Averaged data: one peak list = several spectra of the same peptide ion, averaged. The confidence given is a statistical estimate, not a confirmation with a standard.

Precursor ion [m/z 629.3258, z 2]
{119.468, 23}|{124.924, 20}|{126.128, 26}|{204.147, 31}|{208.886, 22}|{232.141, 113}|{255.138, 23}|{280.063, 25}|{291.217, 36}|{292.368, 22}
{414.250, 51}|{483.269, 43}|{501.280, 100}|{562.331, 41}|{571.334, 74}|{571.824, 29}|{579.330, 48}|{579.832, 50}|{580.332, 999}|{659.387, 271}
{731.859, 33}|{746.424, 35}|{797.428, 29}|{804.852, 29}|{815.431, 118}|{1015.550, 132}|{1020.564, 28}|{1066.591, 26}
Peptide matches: {"[iTRAQ4plex]-SLS[Phospho]SPPSSK[iTRAQ4plex]": "moderate, 65%", "[iTRAQ4plex]-ST[Phospho]VSPRDK[iTRAQ4plex]": "very low, 15%"}
The evidence is split between these peptides.
Fragment assignments (first sequence):
* 204.147 = a1
* 232.141 = b1
* 291.217 = y1
* 414.250 = b3-H3PO4
* 501.280 = b4-H3PO4
* 562.331 = y4
* 580.332 = precursor-H3PO4++
* 659.387 = y5
* 746.424 = y6
* 815.431 = y7-H3PO4

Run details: Sampled organism(s): Mus musculus. Spectra were acquired by HCD fragmentation.